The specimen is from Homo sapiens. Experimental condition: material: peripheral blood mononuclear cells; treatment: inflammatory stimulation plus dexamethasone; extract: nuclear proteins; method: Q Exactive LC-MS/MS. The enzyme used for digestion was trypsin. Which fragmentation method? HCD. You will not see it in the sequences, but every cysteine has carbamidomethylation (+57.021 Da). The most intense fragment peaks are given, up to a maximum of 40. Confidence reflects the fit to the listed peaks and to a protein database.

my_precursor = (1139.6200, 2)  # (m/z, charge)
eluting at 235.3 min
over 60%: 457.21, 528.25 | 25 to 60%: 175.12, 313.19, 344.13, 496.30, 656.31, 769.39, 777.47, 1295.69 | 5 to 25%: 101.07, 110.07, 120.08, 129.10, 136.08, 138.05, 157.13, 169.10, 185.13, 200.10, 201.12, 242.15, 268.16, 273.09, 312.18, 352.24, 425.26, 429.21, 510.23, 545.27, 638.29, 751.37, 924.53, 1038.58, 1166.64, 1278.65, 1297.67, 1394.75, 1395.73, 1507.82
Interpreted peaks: y1 = 175.12 | y2 = 312.18 | y3 = 425.26 | y4 = 496.30 | y7 = 777.47 | y9 = 1038.58 | y10 = 1166.64 | y11 = 1295.69 | y12 = 1394.75 | imm Q = 101.07 | imm H = 110.07 | imm F = 120.08
Proposed peptide: CIALAQ[+0.9840]LLVEQNFPAIAIHR [0.90]; or CIALAQLLVEQNFPAIAIHR at M+1 [0.10]
Modifications: deamidation on Q6 | Chemical formula: C103H168N28O28S | Matched intensity: 33% | Backbone bonds with an ion: 9 of 19 | Source protein: Spliceosome RNA helicase DDX39B (DDX39B, Q13838) | Measured neutral mass: 2277.225 Da